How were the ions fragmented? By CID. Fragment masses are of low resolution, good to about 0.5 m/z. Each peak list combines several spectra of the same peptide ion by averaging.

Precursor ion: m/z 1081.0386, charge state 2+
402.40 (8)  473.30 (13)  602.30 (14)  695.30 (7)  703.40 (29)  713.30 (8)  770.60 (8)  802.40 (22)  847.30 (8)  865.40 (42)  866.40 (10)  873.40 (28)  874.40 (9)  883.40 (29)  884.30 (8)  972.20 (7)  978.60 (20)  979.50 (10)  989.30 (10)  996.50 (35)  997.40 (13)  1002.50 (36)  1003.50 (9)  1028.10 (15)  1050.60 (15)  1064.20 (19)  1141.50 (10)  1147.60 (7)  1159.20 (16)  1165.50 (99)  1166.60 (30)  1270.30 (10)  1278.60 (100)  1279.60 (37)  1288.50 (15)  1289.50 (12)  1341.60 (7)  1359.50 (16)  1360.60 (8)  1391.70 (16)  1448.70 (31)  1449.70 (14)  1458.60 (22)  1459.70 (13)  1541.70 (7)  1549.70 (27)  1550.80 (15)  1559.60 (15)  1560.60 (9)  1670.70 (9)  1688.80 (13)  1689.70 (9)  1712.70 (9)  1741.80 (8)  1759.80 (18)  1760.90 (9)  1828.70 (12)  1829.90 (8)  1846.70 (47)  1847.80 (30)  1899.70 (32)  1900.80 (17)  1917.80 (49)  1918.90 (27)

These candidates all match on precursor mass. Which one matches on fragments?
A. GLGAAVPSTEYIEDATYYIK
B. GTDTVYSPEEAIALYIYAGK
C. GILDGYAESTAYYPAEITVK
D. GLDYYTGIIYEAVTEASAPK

D, GLDYYTGIIYEAVTEASAPK.

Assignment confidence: 99%
Marked peaks:
473.30	y5
602.30	y6
695.30	b6-H2O
703.40	y7
713.30	b6
802.40	y8
865.40	b8-H2O
866.40	b8-H2O isotope
873.40	y9
874.40	y9 isotope
883.40	b8
884.30	b8 isotope
996.50	b9
997.40	b9 isotope
1002.50	y10
1003.50	y10 isotope
1141.50	b10-H2O
1147.60	y11-H2O
1165.50	y11
1166.60	y11 isotope
1278.60	y12
1279.60	y12 isotope
1288.50	b11
1289.50	b11 isotope
1341.60	b12-H2O
1359.50	b12
1360.60	b12 isotope
1391.70	y13
1448.70	y14
1449.70	y14 isotope
1458.60	b13
1459.70	b13 isotope
1541.70	b14-H2O
1549.70	y15
1550.80	y15 isotope
1559.60	b14
1560.60	b14 isotope
1670.70	b15-H2O
1688.80	b15
1689.70	b15 isotope
1712.70	y16
1741.80	b16-H2O
1759.80	b16
1760.90	b16 isotope
1846.70	b17
1847.80	b17 isotope
1917.80	b18
1918.90	b18 isotope